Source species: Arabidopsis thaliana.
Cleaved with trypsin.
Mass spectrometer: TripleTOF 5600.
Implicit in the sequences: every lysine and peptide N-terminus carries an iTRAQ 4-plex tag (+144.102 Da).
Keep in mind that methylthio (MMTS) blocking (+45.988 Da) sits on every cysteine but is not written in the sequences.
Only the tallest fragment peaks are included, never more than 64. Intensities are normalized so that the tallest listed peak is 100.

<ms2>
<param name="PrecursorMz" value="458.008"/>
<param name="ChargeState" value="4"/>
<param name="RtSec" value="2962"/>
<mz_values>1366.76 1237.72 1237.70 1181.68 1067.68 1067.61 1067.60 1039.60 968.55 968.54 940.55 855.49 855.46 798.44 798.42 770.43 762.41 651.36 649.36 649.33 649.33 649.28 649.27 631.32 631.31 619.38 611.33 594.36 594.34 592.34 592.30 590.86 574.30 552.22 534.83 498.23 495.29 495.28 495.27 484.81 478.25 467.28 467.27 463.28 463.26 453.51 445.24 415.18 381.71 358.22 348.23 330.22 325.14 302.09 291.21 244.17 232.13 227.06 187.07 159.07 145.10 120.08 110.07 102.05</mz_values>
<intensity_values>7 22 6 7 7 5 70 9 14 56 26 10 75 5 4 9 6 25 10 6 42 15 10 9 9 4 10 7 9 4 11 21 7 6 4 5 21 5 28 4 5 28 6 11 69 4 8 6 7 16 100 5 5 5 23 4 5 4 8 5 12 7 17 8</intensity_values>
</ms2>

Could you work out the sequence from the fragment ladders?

A neutral mass of 1828.003 Da follows from the precursor at m/z 458.008 with charge 4+.

y ions read from the C-terminal end; the starting point is water plus a proton (19.018):
y1 291.21: +272.19 = K(+144.10)
y2 348.23: +57.02 = G
y3 463.26: +115.03 = D
y4 592.30: +129.04 = E
y5 649.33: +57.03 = G
y6 762.41: +113.08 = L/I
MH+ - last y ion: 1066.60 = an open gap

b series, N-terminal residue first, counted from a proton (1.007):
b2 358.22: +357.21 = a gap that fits G + R, or N + V, after taking off the terminal +144.10 (order open)
b3 495.28: +137.06 = H
b4 594.34: +99.06 = V
b5 651.36: +57.02 = G
b6 798.44: +147.08 = F
b7 855.46: +57.02 = G
b8 968.54: +113.08 = L/I
b9 1067.61: +99.07 = V
b11 1237.72: +170.11 = a gap that fits A + V, or G + L/I (order open)
b12 1366.76: +129.04 = E
What remains between the final b ion and the whole peptide (MH+, less water)? 444.24 = an open gap

Result: [gap 357.21]HVGFGLVLGEDGK, incomplete where a mass is shown. L = Leu or Ile.

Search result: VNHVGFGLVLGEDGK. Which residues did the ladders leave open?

357.21 = [+144.1021]-VN (calculated 357.213)
The whole peptide comes to 1828.009 Da, against 1828.003 measured.

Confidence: near certain, 99%
Peak labels: {"232.13": "y3^2", "291.21": "y1", "302.09": "int GED", "330.22": "a2", "348.23": "y2", "358.22": "b2", "381.71": "y6^2", "415.18": "int LGED", "453.51": "parent-H2O^4", "463.26": "y3", "467.28": "a3", "478.25": "b3-NH3", "495.28": "b3", "574.30": "y4-H2O", "590.86": "b10^2", "592.30": "y4", "594.34": "b4", "631.32": "y5-H2O", "649.33": "y5", "651.36": "b5", "762.41": "y6", "798.44": "b6", "855.46": "b7", "940.55": "a8", "968.54": "b8", "1067.61": "b9", "1237.72": "b11", "1366.76": "b12"}